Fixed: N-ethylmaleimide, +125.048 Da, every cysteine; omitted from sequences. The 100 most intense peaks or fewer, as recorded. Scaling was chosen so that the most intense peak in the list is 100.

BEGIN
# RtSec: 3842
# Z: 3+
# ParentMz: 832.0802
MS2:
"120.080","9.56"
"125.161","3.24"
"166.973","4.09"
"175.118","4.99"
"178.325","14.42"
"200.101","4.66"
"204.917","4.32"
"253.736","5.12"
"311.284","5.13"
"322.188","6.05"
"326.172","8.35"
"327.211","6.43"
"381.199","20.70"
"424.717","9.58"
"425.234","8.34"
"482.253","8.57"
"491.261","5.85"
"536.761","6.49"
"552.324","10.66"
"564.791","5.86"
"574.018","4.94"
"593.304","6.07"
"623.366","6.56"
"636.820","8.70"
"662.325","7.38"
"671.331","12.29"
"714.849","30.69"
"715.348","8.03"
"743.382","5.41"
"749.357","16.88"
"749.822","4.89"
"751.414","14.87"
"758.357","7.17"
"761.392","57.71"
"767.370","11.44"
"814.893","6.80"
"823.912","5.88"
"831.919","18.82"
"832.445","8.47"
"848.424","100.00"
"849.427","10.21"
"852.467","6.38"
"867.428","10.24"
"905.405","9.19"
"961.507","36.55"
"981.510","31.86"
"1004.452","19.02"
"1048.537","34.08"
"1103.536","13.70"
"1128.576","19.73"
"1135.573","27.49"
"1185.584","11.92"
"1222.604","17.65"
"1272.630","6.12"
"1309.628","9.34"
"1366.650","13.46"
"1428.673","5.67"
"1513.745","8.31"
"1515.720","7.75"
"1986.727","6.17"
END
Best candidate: GRLPQAQTEFGSSSSISPQDVFR (0.99)
Formula: C107H168N32O37
Monoisotopic mass: 2493.2248 Da
Matched intensity: 79%
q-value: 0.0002
Cleavage: one end was not made by the enzyme
Order taken from the database: G1-L3, P4-Q5, P18-V21
Marked peaks:
- imm(F), 120.08
- y1, 175.12
- int QA, 200.10
- y2, 322.19
- b3, 327.21
- y6(2+), 381.20
- y7(2+), 424.72
- b9-H2O(2+), 482.25
- b9(2+), 491.26
- b5, 552.32
- b10(2+), 564.79
- b11(2+), 593.30
- b6, 623.37
- b12(2+), 636.82
- b13-H2O(2+), 671.33
- b14-H2O(2+), 714.85
- b14-H2O(2+) M+1, 715.35
- y6-H2O, 743.38
- b7, 751.41
- b15-H2O(2+), 758.36
- y6, 761.39
- b15(2+), 767.37
- b16-H2O(2+), 814.89
- b16(2+), 823.91
- y7, 848.42
- y7 M+1, 849.43
- b8, 852.47
- b17(2+), 867.43
- y8, 961.51
- b9, 981.51
- y9, 1048.54
- b10, 1128.58
- y10, 1135.57
- b11, 1185.58
- y11, 1222.60
- b12, 1272.63
- y12, 1309.63
- y13, 1366.65
- b14-H2O, 1428.67
- y14, 1513.75
- b15-H2O, 1515.72

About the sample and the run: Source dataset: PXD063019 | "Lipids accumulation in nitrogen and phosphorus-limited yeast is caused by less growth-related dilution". Organisms in this study: Yarrowia lipolytica and Rhodotorula toruloides. Experimental condition: strain: IFO0880; material: cells; method: label-free data-dependent acquisition, Orbitrap Fusion Lumos. The protease used was trypsin. Peptides were fragmented with HCD.